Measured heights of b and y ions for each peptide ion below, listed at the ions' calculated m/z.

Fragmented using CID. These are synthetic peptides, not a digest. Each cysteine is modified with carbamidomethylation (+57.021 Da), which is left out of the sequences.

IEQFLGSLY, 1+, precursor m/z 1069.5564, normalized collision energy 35
371.1925=30 [b3] / 439.2187=10 [y4] / 518.2609=70 [b4] / 552.3028=60 [y5] / 631.3450=170 [b5] / 688.3665=90 [b6] / 699.3712=70 [y6] / 775.3985=250 [b7]
827.4298=50 [y7] / 888.4825=1000 [b8]

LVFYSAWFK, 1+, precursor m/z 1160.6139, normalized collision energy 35
360.2282=30 [b3] / 480.2605=540 [y3] / 523.2915=150 [b4] / 551.2977=280 [y4] / 610.3235=120 [b5] / 638.3297=560 [y5] / 681.3607=380 [b6] / 801.3930=520 [y6]
867.4399=780 [b7] / 948.4614=1000 [y7] / 1014.5084=590 [b8] / 1047.5298=120 [y8]

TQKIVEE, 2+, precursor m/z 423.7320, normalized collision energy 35
148.0604=300 [y1] / 230.1135=370 [b2] / 277.1030=170 [y2] / 285.6841=10 [b5^2+] / 350.2054=170 [b6^2+] / 358.2085=130 [b3] / 373.2082=340 [y6^2+] / 376.1714=170 [y3]
471.2926=220 [b4] / 489.2555=70 [y4] / 570.3610=470 [b5] / 617.3505=1000 [y5] / 699.4036=560 [b6] / 745.4091=60 [y6]

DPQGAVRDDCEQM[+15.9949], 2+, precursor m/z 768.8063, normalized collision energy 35
294.1118=120 [y2] / 341.1456=50 [b3] / 398.1670=40 [b4] / 423.1544=30 [y3] / 469.2041=280 [b5] / 557.7327=20 [b10^2+] / 568.2725=440 [b6] / 583.1851=160 [y4]
622.2540=90 [b11^2+] / 662.7665=440 [y11^2+] / 686.2833=1000 [b12^2+] / 698.2120=90 [y5] / 711.2928=480 [y12^2+] / 724.3737=340 [b7] / 813.2390=150 [y6] / 839.4006=200 [b8]
954.4276=280 [b9] / 969.3401=690 [y7] / 1068.4084=310 [y8] / 1114.4583=300 [b10] / 1139.4456=110 [y9] / 1196.4670=360 [y10] / 1243.5007=430 [b11] / 1324.5256=10 [y11]
1371.5593=430 [b12]

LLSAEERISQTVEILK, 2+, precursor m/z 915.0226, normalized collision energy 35
260.1969=60 [y2] / 314.2074=20 [b3] / 373.2809=160 [y3] / 385.2445=30 [b4] / 456.7611=20 [b8^2+] / 459.2687=30 [y8^2+] / 500.2771=40 [b9^2+] / 502.3235=330 [y4]
514.2871=60 [b5] / 515.8108=30 [y9^2+] / 564.3064=60 [b10^2+] / 593.8613=70 [y10^2+] / 601.3920=130 [y5] / 614.8303=280 [b11^2+] / 643.3297=70 [b6] / 658.3826=310 [y11^2+]
664.3644=210 [b12^2+] / 702.4396=160 [y6] / 722.9039=50 [y12^2+] / 728.8857=690 [b13^2+] / 758.4225=160 [y13^2+] / 785.4278=260 [b14^2+] / 799.4308=410 [b7] / 801.9385=400 [y14^2+]
830.4982=140 [y7] / 841.9698=130 [b15^2+] / 858.4805=120 [y15^2+] / 999.5469=290 [b9] / 1030.6143=100 [y9] / 1127.6055=480 [b10] / 1186.7155=220 [y10] / 1228.6532=210 [b11]
1315.7579=110 [y11] / 1327.7216=510 [b12] / 1444.8005=40 [y12] / 1456.7642=1000 [b13] / 1569.8483=840 [b14] / 1602.8698=50 [y14] / 1682.9324=510 [b15]

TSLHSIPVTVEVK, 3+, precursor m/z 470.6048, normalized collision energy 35
246.1812=50 [y2] / 288.1736=70 [y5^2+] / 302.1711=80 [b3] / 320.1767=120 [b6^2+] / 368.7030=130 [b7^2+] / 375.2238=20 [y3] / 386.2342=1000 [y7^2+] / 418.2372=150 [b8^2+]
439.2299=10 [b4] / 442.7762=30 [y8^2+] / 518.2953=10 [b10^2+] / 526.2620=30 [b5] / 575.3399=330 [y5] / 582.8166=40 [b11^2+] / 611.3637=100 [y11^2+] / 639.3461=340 [b6]
654.8797=20 [y12^2+] / 674.4083=50 [y6] / 771.4611=240 [y7] / 835.4672=30 [b8]

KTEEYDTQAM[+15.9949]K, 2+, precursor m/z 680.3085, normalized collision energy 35
230.1499=167 [b2] / 297.6494=111 [y5^2+] / 359.1925=278 [b3] / 365.1853=167 [y3] / 488.2351=167 [b4] / 594.2916=889 [y5] / 616.2610=111 [y10^2+] / 709.3185=278 [y6]
766.3254=833 [b6] / 872.3818=389 [y7] / 995.4316=56 [b8] / 1001.4244=222 [y8] / 1066.4688=389 [b9] / 1130.4670=500 [y9] / 1213.5042=111 [b10] / 1231.5148=1000 [y10]

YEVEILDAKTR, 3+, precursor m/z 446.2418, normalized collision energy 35
175.1190=10 [y1] / 238.1530=50 [y4^2+] / 276.1666=20 [y2] / 293.1132=190 [b2] / 295.6665=10 [y5^2+] / 352.2085=20 [y6^2+] / 392.1816=20 [b3] / 408.7505=70 [y7^2+]
473.2718=130 [y8^2+] / 475.2987=10 [y4] / 522.8060=1000 [y9^2+] / 587.3273=80 [y10^2+] / 590.3256=30 [y5] / 703.4097=10 [y6]

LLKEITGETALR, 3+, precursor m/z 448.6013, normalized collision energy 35
175.1190=40 [y1] / 227.1754=180 [b2] / 230.6475=60 [y4^2+] / 288.2030=130 [y2] / 323.6796=40 [y6^2+] / 349.7260=160 [b6^2+] / 355.2704=20 [b3] / 359.2401=200 [y3]
374.2034=120 [y7^2+] / 378.2367=50 [b7^2+] / 430.7455=40 [y8^2+] / 442.7580=640 [b8^2+] / 460.2878=360 [y4] / 484.3130=60 [b4] / 493.2819=110 [b9^2+] / 528.8004=30 [b10^2+]
559.3142=1000 [y10^2+] / 585.3425=30 [b11^2+] / 589.3304=70 [y5] / 597.3970=100 [b5] / 615.8563=120 [y11^2+] / 646.3519=150 [y6] / 698.4447=130 [b6] / 755.4662=30 [b7]
884.5088=40 [b8]

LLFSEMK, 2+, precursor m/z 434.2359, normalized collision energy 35
227.1754=300 [b2] / 278.1533=30 [y2] / 374.2438=20 [b3] / 494.2279=60 [y4] / 590.3184=10 [b5] / 641.2963=1000 [y5] / 754.3804=40 [y6]